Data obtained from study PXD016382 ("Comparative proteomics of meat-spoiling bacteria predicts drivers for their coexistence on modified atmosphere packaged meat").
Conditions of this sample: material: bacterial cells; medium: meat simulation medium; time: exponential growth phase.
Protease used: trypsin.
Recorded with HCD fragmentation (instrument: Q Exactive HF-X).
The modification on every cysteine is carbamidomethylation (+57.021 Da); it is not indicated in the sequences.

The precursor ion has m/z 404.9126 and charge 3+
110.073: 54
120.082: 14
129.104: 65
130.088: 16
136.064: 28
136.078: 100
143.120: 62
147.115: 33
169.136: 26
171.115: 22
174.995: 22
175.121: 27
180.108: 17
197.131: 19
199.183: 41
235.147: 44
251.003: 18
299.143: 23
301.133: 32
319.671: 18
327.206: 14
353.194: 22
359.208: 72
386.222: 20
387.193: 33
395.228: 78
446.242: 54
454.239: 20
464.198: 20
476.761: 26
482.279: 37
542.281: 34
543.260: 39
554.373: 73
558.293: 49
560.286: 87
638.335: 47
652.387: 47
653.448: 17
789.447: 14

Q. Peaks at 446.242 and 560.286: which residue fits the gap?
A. They sit 114.044 apart, and that matches asparagine (N) (residue mass 114.043).

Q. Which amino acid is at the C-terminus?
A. R (arginine).

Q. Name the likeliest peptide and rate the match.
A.
* KVIVGGVNSPSR - 99%

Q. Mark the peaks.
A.
ion	m/z
y1+	175.121
y3++	180.108
internal-IVGG	327.206
y3+	359.208
y4+	446.242
y5-NH3+	543.260
b6+	554.373
y5+	560.286
b7+	653.448

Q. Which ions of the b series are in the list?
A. b6 and b7.

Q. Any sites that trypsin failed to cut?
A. The count is 1, after K1.

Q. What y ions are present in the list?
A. y1, y3, y4 and y5.

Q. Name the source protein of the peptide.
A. Glutamate-1-semialdehyde 2,1-aminomutase (hemL, A0AAW9JTK6, Carnobacterium maltaromaticum), residues 16 to 27.